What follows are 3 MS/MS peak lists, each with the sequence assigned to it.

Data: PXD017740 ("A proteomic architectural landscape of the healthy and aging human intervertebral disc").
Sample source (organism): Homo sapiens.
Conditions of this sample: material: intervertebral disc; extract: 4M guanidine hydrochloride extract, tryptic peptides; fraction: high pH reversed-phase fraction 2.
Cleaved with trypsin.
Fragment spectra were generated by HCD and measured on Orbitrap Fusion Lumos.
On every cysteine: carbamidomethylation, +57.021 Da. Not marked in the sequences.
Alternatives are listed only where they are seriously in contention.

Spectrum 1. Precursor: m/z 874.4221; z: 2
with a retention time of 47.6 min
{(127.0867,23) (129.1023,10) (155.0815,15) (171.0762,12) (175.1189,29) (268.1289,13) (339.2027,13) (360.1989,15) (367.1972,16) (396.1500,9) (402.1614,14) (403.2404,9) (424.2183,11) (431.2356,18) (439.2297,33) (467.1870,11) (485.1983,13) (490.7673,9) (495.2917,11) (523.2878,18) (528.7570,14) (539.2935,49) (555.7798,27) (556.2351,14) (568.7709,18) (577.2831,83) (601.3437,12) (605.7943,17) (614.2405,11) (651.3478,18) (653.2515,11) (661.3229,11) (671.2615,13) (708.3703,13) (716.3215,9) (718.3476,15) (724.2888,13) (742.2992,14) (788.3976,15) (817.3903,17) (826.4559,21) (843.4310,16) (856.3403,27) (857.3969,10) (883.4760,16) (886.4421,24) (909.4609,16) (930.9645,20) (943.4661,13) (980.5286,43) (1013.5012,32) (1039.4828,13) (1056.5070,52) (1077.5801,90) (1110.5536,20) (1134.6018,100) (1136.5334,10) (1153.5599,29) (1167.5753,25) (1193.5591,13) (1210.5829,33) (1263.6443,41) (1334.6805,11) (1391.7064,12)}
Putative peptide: DGPSGAEGPPGPQGLAGQR - confident
Mods: none
Calculated monoisotopic mass: 1746.8285 Da
Bonds covered: 13 of 18
Residues whose order the peaks leave open: D1-G2, P3-S4, P12-Q13, G14-L15, G17-Q18
Ion assignments: 175.1189 [y1] | 360.1989 [y3] | 396.1500 [b5-H2O] | 431.2356 [y4] | 467.1870 [b6-H2O] | 485.1983 [b6] | 490.7673 [y10++] | 539.2935 [y11++] | 601.3437 [y6] | 614.2405 [b7] | 653.2515 [b8-H2O] | 671.2615 [b8] | 788.3976 [y17++] | 826.4559 [y8] | 883.4760 [y9] | 980.5286 [y10] | 1077.5801 [y11] | 1134.6018 [y12] | 1263.6443 [y13] | 1334.6805 [y14] | 1391.7064 [y15]

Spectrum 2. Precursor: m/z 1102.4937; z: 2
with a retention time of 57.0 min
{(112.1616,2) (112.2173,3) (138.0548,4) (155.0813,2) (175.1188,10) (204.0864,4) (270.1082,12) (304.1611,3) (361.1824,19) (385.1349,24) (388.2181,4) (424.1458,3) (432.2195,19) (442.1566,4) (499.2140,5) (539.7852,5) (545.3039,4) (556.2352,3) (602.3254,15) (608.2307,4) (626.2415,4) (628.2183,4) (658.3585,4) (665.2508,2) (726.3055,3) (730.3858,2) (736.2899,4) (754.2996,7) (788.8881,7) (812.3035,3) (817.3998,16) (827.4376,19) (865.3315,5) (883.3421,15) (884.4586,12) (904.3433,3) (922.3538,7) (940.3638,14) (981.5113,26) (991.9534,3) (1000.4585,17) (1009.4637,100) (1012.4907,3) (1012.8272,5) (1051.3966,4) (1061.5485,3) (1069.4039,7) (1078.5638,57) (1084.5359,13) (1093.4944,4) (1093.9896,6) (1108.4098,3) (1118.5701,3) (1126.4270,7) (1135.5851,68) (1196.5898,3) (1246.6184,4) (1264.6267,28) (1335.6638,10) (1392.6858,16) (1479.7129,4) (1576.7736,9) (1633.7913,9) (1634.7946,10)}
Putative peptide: GEPGDDGPSGAEGPPGPQGLAGQ[Deamidated]R - confident
Mods: deamidation on Q23
Calculated monoisotopic mass: 2202.9778 Da
Bonds covered: 19 of 23
Residues whose order the peaks leave open: G1-E2, P3-D6
Ion assignments: 155.0813 [PG internal] | 175.1188 [y1] | 270.1082 [PGD internal] | 304.1611 [y2] | 361.1824 [y3] | 385.1349 [PGDD internal] | 432.2195 [y4] | 442.1566 [PGDDG internal] | 499.2140 [PSGAEG internal] | 545.3039 [y5] | 602.3254 [y6] | 628.2183 [b7] | 730.3858 [y7] | 788.8881 [y17++] | 812.3035 [b9] | 817.3998 [y18++] | 827.4376 [y8] | 884.4586 [y9] | 922.3538 [b11-H2O] | 940.3638 [b11] | 981.5113 [y10] | 1000.4585 [y22-H2O++] | 1009.4637 [y22++] | 1051.3966 [b12-H2O] | 1069.4039 [b12] | 1078.5638 [y11] | 1093.4944 [precursor-H2O++] | 1093.9896 [precursor-NH3++] | 1108.4098 [b13-H2O] | 1126.4270 [b13] | 1135.5851 [y12] | 1246.6184 [y13-H2O] | 1264.6267 [y13] | 1335.6638 [y14] | 1392.6858 [y15] | 1479.7129 [y16] | 1576.7736 [y17] | 1633.7913 [y18] | 1634.7946 [y18 M+1]

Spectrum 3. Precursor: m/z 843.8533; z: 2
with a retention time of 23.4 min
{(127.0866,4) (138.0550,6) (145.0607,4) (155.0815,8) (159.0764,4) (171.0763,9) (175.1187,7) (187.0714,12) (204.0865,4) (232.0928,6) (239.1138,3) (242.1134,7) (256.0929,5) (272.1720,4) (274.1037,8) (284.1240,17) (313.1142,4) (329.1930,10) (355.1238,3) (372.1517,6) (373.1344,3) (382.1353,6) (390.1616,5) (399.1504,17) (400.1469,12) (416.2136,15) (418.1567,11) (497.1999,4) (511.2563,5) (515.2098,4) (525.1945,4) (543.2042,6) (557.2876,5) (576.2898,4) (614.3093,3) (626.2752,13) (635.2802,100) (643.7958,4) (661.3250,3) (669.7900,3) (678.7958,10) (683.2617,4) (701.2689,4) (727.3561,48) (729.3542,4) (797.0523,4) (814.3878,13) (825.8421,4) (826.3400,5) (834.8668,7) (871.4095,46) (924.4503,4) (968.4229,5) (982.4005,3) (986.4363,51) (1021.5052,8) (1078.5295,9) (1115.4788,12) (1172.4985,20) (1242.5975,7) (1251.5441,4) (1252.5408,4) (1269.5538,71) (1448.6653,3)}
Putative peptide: GESGSPGEN[Deamidated]GSP[Oxidation]GPMGPR - confident
Mods: deamidation on N9 and oxidation on P12
Calculated monoisotopic mass: 1685.6951 Da
Bonds covered: 15 of 17
Residues whose order the peaks leave open: G1-E2, P14-M15
Ion assignments: 127.0866 [PG-CO internal] | 145.0607 [SG internal] | 155.0815 [PG internal] | 159.0764 [a2] | 171.0763 [P[Oxidation]G internal] | 175.1187 [y1] | 187.0714 [b2] | 232.0928 [SGS internal] | 242.1134 [GSP internal] | 256.0929 [b3-H2O] | 272.1720 [y2] | 274.1037 [b3] | 284.1240 [PGE internal] | 313.1142 [b4-H2O] | 329.1930 [y3] | 373.1344 [N[Deamidated]GSP[Oxidation] internal] | 390.1616 [a5] | 399.1504 [PGEN[Deamidated] internal] | 400.1469 [b5-H2O] | 418.1567 [b5] | 497.1999 [b6-H2O] | 515.2098 [b6] | 543.2042 [PGEN[Deamidated]GS internal] | 557.2876 [y5] | 614.3093 [y6] | 626.2752 [y13-H2O++] | 635.2802 [y13++] | 669.7900 [y14-H2O++] | 678.7958 [y14++] | 683.2617 [b8-H2O] | 701.2689 [b8] | 727.3561 [y7] | 814.3878 [y8] | 871.4095 [y9] | 968.4229 [y10-H2O] | 986.4363 [y10] | 1115.4788 [y11] | 1172.4985 [y12] | 1251.5441 [y13-H2O] | 1252.5408 [y13-H2O M+1] | 1269.5538 [y13]